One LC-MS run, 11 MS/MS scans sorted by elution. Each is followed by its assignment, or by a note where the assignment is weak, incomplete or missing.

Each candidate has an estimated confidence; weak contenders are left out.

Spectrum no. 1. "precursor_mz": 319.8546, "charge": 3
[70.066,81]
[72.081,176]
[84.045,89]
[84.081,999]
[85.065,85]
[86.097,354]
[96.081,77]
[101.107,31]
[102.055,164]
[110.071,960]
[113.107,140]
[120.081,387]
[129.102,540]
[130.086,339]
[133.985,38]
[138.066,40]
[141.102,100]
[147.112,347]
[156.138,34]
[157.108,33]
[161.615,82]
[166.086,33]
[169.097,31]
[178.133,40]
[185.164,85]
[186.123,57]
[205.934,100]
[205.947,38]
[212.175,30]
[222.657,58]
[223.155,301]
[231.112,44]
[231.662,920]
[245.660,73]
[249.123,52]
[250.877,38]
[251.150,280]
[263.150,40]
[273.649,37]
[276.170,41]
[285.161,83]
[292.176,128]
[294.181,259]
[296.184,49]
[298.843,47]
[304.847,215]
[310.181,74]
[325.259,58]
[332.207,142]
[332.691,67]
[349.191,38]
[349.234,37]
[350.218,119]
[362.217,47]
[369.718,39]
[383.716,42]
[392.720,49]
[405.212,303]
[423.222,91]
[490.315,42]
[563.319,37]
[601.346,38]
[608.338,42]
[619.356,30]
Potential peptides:
1. HIVK(+57.02)EFK (moderate)
Peak annotations: 72.081 [imm. V], 84.045 [imm. E-H2O], 84.081 [imm. K-NH3], 86.097 [imm. L/I], 101.107 [imm. K], 102.055 [imm. E], 110.071 [imm. H], 120.081 [imm. F], 129.102 [y1-H2O], 130.086 [y1-NH3], 147.112 [y1], 223.155 [a2], 251.150 [b2], 276.170 [y2-H2O], 294.181 [y2], 332.207 [b3-H2O], 332.691 [b5^2], 350.218 [b3], 405.212 [y3-H2O], 423.222 [y3], 608.338 [y4]

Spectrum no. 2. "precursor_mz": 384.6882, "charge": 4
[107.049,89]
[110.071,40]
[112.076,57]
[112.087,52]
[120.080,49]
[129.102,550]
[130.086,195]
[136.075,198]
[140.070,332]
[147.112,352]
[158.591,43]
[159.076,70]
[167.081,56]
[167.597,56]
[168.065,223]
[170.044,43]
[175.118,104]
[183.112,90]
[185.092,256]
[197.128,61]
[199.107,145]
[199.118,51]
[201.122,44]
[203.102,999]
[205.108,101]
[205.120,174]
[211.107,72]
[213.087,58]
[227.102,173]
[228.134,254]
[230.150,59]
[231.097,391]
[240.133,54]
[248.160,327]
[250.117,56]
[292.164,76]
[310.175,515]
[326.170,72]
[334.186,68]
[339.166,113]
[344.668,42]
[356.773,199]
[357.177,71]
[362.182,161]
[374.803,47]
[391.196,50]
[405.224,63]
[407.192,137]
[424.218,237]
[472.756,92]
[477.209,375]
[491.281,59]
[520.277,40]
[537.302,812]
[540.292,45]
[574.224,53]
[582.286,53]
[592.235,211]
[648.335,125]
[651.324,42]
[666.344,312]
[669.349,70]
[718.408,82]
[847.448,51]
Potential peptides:
1. (+42.01)-RYDDPEVQKDTK (strong)
Elemental formula: C65H102N18O25
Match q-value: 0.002
Peak annotations: 112.087 [imm. R-NH3], 129.102 [y1-H2O], 130.086 [y1-NH3], 136.075 [imm. Y], 147.112 [y1], 199.118 [b1], 230.150 [y2-H2O], 248.160 [y2], 310.175 [y5^2], 326.170 [internal PEV], 334.186 [a2], 339.166 [internal EVQ-H2O], 357.177 [internal EVQ], 362.182 [b2], 472.756 [y8^2], 477.209 [b3], 491.281 [y4], 574.224 [b4-H2O], 592.235 [b4], 718.408 [y6], 847.448 [y7]

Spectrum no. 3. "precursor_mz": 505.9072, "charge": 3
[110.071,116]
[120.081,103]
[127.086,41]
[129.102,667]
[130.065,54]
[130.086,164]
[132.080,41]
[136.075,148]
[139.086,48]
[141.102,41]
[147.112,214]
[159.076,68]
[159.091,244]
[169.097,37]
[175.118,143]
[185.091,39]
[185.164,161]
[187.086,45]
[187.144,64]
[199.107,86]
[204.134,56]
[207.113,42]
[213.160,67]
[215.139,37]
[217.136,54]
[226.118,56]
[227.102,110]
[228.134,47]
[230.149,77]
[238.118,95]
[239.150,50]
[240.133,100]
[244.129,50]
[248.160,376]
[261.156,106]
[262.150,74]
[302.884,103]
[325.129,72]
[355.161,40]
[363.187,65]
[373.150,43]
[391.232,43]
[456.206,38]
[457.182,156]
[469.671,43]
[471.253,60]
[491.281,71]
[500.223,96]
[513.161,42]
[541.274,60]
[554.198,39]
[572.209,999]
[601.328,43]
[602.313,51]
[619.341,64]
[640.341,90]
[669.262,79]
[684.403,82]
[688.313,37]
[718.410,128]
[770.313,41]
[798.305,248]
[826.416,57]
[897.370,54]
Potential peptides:
1. RYDDPEVQKDTK, carrying a sodium ion in place of a proton (+21.982 Da) at an undetermined site (strong)
Peak annotations: 129.102 [y1-H2O], 130.086 [y1-NH3], 136.075 [imm. Y], 147.112 [y1], 199.107 [internal PE-CO], 227.102 [internal PE], 228.134 [internal VQ], 230.149 [y2-H2O], 244.129 [internal KD], 248.160 [y2], 363.187 [y3], 457.182 [b3], 491.281 [y4], 513.161 [internal YD(+21.98)DP], 554.198 [b4-H2O], 572.209 [b4], 601.328 [y5-H2O], 602.313 [y5-NH3], 619.341 [y5], 669.262 [b5], 718.410 [y6], 770.313 [a6], 798.305 [b6], 897.370 [b7]

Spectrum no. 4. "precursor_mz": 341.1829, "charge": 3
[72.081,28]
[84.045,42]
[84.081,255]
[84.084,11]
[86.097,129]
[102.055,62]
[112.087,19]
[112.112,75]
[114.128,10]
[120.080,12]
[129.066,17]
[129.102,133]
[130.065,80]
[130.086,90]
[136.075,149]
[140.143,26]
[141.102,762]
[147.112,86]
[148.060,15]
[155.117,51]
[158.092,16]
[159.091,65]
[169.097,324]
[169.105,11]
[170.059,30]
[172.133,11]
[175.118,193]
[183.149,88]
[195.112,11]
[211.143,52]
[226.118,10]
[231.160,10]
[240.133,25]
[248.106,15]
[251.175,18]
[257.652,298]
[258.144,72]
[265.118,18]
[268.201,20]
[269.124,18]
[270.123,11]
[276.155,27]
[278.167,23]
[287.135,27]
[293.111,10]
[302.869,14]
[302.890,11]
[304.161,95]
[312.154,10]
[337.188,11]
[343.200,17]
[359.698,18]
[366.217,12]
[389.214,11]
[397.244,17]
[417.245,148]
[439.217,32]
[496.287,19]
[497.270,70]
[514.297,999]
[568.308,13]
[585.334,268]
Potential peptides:
1. QGTKVADSSK selected as M+1 (weak)
Peak annotations: 72.081 [imm. V], 84.045 [imm. Q-NH3], 84.081 [imm. K-NH3], 129.102 [y1-H2O], 130.086 [y1-NH3], 147.112 [y1], 158.092 [a2], 257.652 [b5^2], 269.124 [b3-H2O], 287.135 [b3], 496.287 [b5-H2O], 497.270 [b5-NH3], 514.297 [b5], 568.308 [b6-NH3], 585.334 [b6]

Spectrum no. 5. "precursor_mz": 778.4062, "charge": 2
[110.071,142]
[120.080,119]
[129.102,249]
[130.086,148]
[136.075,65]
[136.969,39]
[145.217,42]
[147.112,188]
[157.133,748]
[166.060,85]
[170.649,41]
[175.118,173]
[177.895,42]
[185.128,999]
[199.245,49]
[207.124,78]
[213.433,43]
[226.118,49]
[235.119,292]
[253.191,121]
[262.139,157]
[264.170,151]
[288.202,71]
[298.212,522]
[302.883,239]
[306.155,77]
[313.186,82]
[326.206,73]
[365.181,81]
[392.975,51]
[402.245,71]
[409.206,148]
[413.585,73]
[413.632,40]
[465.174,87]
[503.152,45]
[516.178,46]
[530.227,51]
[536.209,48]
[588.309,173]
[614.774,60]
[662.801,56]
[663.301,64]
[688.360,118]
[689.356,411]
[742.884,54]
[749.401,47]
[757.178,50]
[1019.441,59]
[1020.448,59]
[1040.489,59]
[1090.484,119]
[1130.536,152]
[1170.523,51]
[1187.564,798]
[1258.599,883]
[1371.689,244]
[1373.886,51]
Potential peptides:
1. ALLAGKDS(-18.01)ETGENIR (very weak)
2. ALLAGKD(-18.01)SETGENIR (very weak)
3. ALLAGKDSE(-18.01)TGENIR (very weak)
Positional isomers that this scan does not fully resolve.
Peak annotations, taking the likeliest candidate: 157.133 [a2], 175.118 [y1], 185.128 [b2], 288.202 [y2], 298.212 [b3], 402.245 [y3], 588.309 [y5], 689.356 [y6], 742.884 [y14^2], 1130.536 [y10], 1187.564 [y11], 1258.599 [y12], 1371.689 [y13]

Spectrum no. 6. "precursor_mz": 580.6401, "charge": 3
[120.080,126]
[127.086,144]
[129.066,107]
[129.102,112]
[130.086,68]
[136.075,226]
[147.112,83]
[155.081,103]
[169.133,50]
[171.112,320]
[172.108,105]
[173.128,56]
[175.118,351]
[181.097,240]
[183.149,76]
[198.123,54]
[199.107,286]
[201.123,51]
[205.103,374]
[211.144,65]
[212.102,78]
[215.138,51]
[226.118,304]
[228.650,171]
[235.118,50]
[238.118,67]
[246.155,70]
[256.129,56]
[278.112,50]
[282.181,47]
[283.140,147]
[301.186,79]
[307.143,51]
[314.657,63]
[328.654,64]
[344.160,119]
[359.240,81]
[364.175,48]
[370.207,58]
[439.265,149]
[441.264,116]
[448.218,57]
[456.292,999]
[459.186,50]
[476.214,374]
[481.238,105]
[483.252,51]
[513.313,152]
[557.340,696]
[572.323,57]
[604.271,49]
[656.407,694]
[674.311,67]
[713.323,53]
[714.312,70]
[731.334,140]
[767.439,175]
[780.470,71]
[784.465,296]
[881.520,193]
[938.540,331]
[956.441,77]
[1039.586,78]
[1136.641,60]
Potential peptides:
1. GAPTYNPTGPQVTPLAR (moderate)
Peak annotations: 127.086 [internal GP-CO], 129.066 [b2], 136.075 [imm. Y], 155.081 [internal GP], 171.112 [internal PT-CO], 173.128 [internal VT-CO], 175.118 [y1], 181.097 [internal PT-H2O], 183.149 [internal PL-CO], 198.123 [a3], 199.107 [internal PT], 201.123 [internal VT], 211.144 [internal PL], 212.102 [internal NP], 226.118 [b3], 228.650 [y4^2], 238.118 [internal PTG-H2O], 246.155 [y2], 256.129 [internal PTG], 278.112 [internal YN], 282.181 [internal PLA], 283.140 [internal GPQ], 359.240 [y3], 439.265 [y4-NH3], 441.264 [y8^2], 456.292 [y4], 476.214 [internal PTYN], 481.238 [internal PTGPQ], 557.340 [y5], 604.271 [b6], 656.407 [y6], 674.311 [internal PTYNPT], 767.439 [y7-NH3], 784.465 [y7], 881.520 [y8], 938.540 [y9], 956.441 [b10], 1039.586 [y10], 1136.641 [y11]

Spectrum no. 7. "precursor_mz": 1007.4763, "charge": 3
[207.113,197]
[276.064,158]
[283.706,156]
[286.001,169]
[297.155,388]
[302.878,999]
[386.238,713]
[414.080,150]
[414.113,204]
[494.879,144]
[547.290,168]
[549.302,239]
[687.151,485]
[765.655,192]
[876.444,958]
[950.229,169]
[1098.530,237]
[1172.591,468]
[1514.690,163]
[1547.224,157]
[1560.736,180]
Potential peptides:
1. SFQALHTANQM(+15.99)VNIC(+57.02)DPAQPETYPAAK selected as M+2 (strong)
Elemental formula: C130H200N36O43S2
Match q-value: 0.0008
Peak annotations: 207.113 [a2], 276.064 [internal C(+57.02)D], 297.155 [internal PAQ], 386.238 [y4], 547.290 [b5], 549.302 [y5], 876.444 [y8], 1098.530 [b10], 1172.591 [y11], 1560.736 [y14]

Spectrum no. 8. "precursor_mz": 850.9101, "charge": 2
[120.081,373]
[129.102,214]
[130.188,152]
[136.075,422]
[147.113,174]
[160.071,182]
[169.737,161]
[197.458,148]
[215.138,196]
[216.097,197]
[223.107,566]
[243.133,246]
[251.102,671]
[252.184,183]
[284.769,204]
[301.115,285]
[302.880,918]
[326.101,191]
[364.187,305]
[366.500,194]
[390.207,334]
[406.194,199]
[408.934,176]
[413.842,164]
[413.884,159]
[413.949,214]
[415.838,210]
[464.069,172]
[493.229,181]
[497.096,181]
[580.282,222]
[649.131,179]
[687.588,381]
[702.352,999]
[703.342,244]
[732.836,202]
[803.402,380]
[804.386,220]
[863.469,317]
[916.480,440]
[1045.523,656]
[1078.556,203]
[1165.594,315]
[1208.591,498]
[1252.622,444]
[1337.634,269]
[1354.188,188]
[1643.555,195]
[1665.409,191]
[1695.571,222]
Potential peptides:
1. SYIEYQ(+0.98)LTPTNTNR (very strong)
Elemental formula: C74H113N19O27
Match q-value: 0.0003
Peak annotations: 136.075 [imm. Y], 223.107 [a2], 251.102 [b2], 364.187 [b3], 390.207 [y3], 406.194 [internal YIE], 493.229 [b4], 702.352 [y6], 803.402 [y7], 916.480 [y8], 1045.523 [y9], 1208.591 [y10], 1337.634 [y11]

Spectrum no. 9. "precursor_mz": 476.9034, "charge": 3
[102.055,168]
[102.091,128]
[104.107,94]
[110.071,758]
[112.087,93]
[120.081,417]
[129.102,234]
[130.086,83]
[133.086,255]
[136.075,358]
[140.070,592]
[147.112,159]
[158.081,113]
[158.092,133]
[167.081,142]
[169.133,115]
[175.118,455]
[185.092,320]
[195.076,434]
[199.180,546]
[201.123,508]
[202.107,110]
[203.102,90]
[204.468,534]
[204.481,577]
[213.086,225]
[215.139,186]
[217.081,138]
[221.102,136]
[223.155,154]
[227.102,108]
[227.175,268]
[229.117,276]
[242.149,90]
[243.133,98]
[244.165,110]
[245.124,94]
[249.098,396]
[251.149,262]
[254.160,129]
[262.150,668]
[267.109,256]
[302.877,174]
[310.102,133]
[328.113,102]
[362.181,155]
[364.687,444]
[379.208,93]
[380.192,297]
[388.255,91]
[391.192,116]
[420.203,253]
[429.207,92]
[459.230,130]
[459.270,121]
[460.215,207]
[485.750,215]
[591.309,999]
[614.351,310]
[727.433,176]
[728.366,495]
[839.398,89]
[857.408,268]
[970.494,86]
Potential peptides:
1. ETDLLQ(+0.98)HLSESR (very strong)
Elemental formula: C59H97N17O24
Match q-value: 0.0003
Peak annotations: 102.055 [a1], 110.071 [imm. H], 112.087 [imm. R-NH3], 158.092 [y1-NH3], 175.118 [y1], 203.102 [a2], 213.086 [b2-H2O], 245.124 [y2-NH3], 262.150 [y2], 328.113 [b3-H2O], 364.687 [y6^2], 380.192 [internal LQ(+0.98)H], 391.192 [y3], 420.203 [y7-H2O^2], 429.207 [y7^2], 460.215 [y4-H2O], 485.750 [y8^2], 591.309 [y5], 728.366 [y6], 839.398 [y7-H2O], 857.408 [y7], 970.494 [y8]

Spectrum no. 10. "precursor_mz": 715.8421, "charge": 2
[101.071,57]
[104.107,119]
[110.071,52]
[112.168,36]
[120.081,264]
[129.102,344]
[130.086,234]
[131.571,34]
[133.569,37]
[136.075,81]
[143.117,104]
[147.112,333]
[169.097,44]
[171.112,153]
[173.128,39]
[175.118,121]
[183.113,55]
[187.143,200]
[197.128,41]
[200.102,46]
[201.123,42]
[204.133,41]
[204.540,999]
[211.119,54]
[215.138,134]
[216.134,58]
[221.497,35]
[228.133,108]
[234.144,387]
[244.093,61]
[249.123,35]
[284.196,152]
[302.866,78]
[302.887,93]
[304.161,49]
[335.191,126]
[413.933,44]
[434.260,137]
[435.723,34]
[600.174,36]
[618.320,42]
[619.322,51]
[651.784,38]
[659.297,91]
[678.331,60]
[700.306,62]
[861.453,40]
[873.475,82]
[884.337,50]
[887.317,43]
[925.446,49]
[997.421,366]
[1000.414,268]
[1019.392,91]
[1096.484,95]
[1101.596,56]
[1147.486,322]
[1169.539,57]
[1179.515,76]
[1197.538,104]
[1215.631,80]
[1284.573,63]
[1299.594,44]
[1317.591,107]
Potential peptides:
1. IGIFGQDEDVTSK, carrying a sodium ion in place of a proton (+21.982 Da) at an undetermined site (strong)
Peak annotations: 101.071 [imm. Q], 120.081 [imm. F], 129.102 [y1-H2O], 130.086 [y1-NH3], 143.117 [a2], 147.112 [y1], 171.112 [b2], 173.128 [internal VT-CO], 183.113 [internal VT-H2O], 201.123 [internal VT], 216.134 [y2-H2O], 234.144 [y2], 244.093 [internal QD], 284.196 [b3], 335.191 [y3], 434.260 [y4], 659.297 [y12^2], 700.306 [y6], 997.421 [b9], 1000.414 [y9], 1096.484 [b10], 1147.486 [y10], 1169.539 [a11], 1179.515 [b11-H2O], 1197.538 [b11], 1284.573 [b12], 1317.591 [y12]

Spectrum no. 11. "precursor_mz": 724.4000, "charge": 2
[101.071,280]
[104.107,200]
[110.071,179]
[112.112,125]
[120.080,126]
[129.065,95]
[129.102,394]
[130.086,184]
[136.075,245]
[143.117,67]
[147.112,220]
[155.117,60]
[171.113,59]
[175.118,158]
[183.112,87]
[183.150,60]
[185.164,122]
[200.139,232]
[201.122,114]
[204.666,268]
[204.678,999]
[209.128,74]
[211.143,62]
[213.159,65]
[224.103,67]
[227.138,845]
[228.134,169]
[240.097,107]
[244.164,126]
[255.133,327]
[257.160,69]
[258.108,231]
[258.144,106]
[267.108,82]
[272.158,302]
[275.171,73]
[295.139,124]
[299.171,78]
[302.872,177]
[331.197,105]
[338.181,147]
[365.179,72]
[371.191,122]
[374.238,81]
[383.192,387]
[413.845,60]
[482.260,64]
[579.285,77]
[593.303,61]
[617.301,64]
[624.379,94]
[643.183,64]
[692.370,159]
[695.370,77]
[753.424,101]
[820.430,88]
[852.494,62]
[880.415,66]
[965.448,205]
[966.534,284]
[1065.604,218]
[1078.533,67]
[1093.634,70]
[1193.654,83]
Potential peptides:
1. (+26.02)-DLQVNVEHLVQK (moderate)
Peak annotations: 101.071 [imm. Q], 110.071 [imm. H], 129.102 [y1-H2O], 130.086 [y1-NH3], 147.112 [y1], 227.138 [a2], 255.133 [b2], 257.160 [y2-H2O], 258.144 [y2-NH3], 275.171 [y2], 365.179 [b3-H2O], 374.238 [y3], 383.192 [b3], 482.260 [b4], 624.379 [y5], 695.370 [b6], 753.424 [y6], 852.494 [y7], 966.534 [y8], 1065.604 [y9], 1193.654 [y10]

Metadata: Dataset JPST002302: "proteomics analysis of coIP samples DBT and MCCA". Organism of origin: Mus musculus. Sample conditions: genotype: wild type; treatment: IgG control pull-down. The sample was digested using trypsin. MS2 spectra: HCD, acquired on Q Exactive.